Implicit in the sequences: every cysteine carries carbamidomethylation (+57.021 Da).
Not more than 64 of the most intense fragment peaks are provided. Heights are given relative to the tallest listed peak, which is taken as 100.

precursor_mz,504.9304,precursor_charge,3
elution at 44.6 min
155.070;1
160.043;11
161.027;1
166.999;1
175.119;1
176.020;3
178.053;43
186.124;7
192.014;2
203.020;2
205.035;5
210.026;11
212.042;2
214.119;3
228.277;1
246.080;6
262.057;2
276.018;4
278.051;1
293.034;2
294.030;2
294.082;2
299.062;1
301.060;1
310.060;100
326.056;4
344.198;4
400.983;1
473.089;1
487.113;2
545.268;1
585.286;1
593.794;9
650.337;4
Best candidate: NVLPSAEDVRQER [0.90]
Neutral mass: 1511.769 Da | Order taken from the database: N1-V2, S5-D8, V9-E12
Matched peaks:
155.070;1 = ?
160.043;11 = ?
161.027;1 = ?
166.999;1 = ?
175.119;1 = y1
176.020;3 = ?
178.053;43 = ?
186.124;7 = a2
192.014;2 = ?
203.020;2 = ?
205.035;5 = ?
210.026;11 = ?
212.042;2 = ?
214.119;3 = b2
228.277;1 = ?
246.080;6 = ?
262.057;2 = ?
276.018;4 = ?
278.051;1 = ?
293.034;2 = ?
294.030;2 = ?
294.082;2 = ?
299.062;1 = ?
301.060;1 = ?
310.060;100 = ?
326.056;4 = ?
344.198;4 = y5++
400.983;1 = ?
473.089;1 = ?
487.113;2 = ?
545.268;1 = y9++
585.286;1 = y10-NH3++
593.794;9 = y10++
650.337;4 = y11++

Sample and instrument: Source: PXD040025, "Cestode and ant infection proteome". Origin (species): Temnothorax nylanderi. Protein cleavage by trypsin. Fragmentation was carried out by HCD, with Q Exactive HF as the instrument.